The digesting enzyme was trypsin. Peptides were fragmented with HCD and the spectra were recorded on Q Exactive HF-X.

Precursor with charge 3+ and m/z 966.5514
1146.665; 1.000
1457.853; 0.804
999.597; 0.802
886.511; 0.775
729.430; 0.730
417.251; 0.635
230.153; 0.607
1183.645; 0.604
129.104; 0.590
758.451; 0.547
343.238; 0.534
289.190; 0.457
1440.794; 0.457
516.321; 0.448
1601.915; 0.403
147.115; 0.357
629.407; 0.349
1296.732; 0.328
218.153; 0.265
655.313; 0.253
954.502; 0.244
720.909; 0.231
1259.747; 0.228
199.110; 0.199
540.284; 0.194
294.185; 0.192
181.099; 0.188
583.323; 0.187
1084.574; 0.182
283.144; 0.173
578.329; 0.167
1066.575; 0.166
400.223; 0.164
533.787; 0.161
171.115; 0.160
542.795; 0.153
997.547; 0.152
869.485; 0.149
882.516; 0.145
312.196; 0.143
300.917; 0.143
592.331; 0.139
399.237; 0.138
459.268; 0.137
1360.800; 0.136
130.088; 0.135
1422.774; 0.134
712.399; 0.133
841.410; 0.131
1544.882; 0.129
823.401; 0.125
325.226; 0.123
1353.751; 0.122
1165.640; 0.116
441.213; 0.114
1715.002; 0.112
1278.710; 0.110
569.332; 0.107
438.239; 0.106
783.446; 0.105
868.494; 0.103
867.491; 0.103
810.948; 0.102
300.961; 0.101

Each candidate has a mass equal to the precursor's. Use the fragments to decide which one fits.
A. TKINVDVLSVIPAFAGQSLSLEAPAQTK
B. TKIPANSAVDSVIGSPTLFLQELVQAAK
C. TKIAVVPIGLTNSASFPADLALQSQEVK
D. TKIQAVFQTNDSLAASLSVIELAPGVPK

B.

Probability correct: 99%
Fragment annotation:
129.104	y1-H2O
130.088	y1-NH3
147.115	y1
171.115	internal AV
181.099	internal PT-H2O
199.110	internal PT
218.153	y2
230.153	b2
283.144	internal PAN
289.190	y3
294.185	internal PTL-H2O
312.196	internal PTL
325.226	b3-H2O
343.238	b3
399.237	y4-H2O
400.223	y4-NH3
417.251	y4
441.213	internal PANSA
459.268	internal PTLF
516.321	y5
533.787	b11-H2O^2
540.284	internal PANSAV
542.795	b11^2
583.323	b12-H2O^2
592.331	b12^2
629.407	y6
729.430	y13^2
758.451	y7
783.446	b8
810.948	b17-H2O^2
867.491	b18-H2O^2
868.494	y8-H2O
869.485	y8-NH3
882.516	b9
886.511	y8
997.547	b10
999.597	y9
1066.575	b11-H2O
1084.574	b11
1146.665	y10
1165.640	b12-H2O
1183.645	b12
1259.747	y11
1278.710	b13-H2O
1296.732	b13
1353.751	b14
1360.800	y12
1422.774	b15-H2O
1440.794	b15
1457.853	y13
1544.882	y14
1601.915	y15
1715.002	y16